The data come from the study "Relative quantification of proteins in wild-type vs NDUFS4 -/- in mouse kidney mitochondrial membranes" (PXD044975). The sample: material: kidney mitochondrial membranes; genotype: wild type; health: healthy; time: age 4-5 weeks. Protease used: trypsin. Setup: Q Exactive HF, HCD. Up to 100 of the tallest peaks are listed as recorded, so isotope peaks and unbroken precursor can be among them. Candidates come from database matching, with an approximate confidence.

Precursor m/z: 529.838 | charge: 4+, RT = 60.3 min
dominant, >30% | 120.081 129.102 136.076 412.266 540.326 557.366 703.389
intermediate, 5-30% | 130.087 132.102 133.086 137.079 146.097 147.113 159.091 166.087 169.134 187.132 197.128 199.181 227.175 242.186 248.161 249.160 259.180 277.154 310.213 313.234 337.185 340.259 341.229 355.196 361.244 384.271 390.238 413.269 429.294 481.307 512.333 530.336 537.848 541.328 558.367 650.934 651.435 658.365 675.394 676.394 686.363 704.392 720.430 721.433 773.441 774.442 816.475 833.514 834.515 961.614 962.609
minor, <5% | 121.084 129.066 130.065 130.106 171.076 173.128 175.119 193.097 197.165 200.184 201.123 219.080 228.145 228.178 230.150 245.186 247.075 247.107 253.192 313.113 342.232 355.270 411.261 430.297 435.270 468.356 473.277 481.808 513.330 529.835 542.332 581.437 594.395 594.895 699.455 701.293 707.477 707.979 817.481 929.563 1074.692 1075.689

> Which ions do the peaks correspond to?
y1-H2O at 129.102, y1-NH3 at 130.087, y1-H2O M+1 at 130.106, imm. Y at 136.076, imm. Y M+1 at 137.079, y1 at 147.113, internal PV-CO at 169.134, internal PV at 197.128, internal LL-CO at 199.181, internal LL-CO M+1 at 200.184, internal LL at 227.175, b2 at 228.145, internal LL M+1 at 228.178, y2-H2O at 230.150, internal LK at 242.186, y2 at 248.161, internal YL-CO at 249.160, internal YL at 277.154, internal PVL at 310.213, a3 at 313.234, internal LLL at 340.259, b3 at 341.229, b3 M+1 at 342.232, internal LLK at 355.270, y3 at 361.244, a4 at 384.271, internal YLL at 390.238, internal PVLT at 411.261, b4 at 412.266, b4 M+1 at 413.269, internal LLLK at 468.356, internal LYPV at 473.277, y8(2+) at 481.307, y8(2+) M+1 at 481.808, a5 at 512.333, p(4+) at 529.835, y9(2+) at 537.848, b5 at 540.326, b5 M+1 at 541.328, b5 M+2 at 542.332, y5 at 557.366, y5 M+1 at 558.367, y10(2+) at 594.395, y10(2+) M+1 at 594.895, y11(2+) at 650.934, y11(2+) M+1 at 651.435, a6 at 675.394, a6 M+1 at 676.394, b6-NH3 at 686.363, b6 at 703.389, b6 M+1 at 704.392, y12(2+) at 707.477, y12(2+) M+1 at 707.979, y6 at 720.430, y6 M+1 at 721.433, b7 at 816.475, b7 M+1 at 817.481, y7 at 833.514, y7 M+1 at 834.515, b8 at 929.563, y8 at 961.614, y8 M+1 at 962.609, y9 at 1074.692, y9 M+1 at 1075.689

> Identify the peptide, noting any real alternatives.
RALAQYLLLLKLYPVLTK (near certain, 99%)

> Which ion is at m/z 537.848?
m/z 537.848 is y9(2+): the last 9 residues (LKLYPVLTK), charge 2+.